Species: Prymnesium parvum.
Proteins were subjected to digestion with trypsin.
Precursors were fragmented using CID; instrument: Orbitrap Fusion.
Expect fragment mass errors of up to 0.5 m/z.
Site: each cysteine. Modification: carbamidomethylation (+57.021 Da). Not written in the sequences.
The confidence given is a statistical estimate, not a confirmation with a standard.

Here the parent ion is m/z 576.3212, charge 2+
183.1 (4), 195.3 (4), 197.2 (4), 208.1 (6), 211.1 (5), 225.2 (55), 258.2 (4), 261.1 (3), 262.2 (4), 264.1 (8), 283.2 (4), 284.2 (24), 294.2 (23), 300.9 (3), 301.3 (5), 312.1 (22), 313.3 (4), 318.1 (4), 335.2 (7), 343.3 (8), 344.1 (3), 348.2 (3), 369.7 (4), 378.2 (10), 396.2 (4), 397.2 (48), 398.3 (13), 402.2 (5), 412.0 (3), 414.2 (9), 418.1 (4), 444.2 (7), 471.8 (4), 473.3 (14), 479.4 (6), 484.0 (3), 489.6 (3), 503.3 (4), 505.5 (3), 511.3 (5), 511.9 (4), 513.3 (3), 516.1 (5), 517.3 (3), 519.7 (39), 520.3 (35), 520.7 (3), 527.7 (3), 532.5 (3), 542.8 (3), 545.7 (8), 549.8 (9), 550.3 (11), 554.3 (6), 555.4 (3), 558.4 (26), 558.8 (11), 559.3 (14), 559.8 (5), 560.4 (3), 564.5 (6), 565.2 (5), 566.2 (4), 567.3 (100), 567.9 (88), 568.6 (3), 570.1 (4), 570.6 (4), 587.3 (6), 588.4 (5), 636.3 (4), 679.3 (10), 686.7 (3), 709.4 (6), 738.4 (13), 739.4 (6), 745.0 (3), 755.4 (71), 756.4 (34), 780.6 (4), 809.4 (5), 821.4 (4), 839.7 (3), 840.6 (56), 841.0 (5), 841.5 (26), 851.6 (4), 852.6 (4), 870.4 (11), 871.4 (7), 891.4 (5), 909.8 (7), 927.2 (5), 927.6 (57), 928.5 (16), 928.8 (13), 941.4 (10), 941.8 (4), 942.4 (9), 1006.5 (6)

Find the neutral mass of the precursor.
Result 1150.628 Da; calc: (m/z − 1.00728) × 2.

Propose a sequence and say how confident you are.
SHSPSVLTPVK (strong)

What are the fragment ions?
{"197.2": "a2", "225.2": "b2", "284.2": "a3", "294.2": "b3-H2O", "312.1": "b3", "343.3": "y3", "444.2": "y4", "567.3": "precursor-H2O^2", "809.4": "b8", "840.6": "y8", "927.6": "y9", "928.5": "y9 M+1"}

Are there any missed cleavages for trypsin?
No.

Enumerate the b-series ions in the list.
b2, b3 and b8.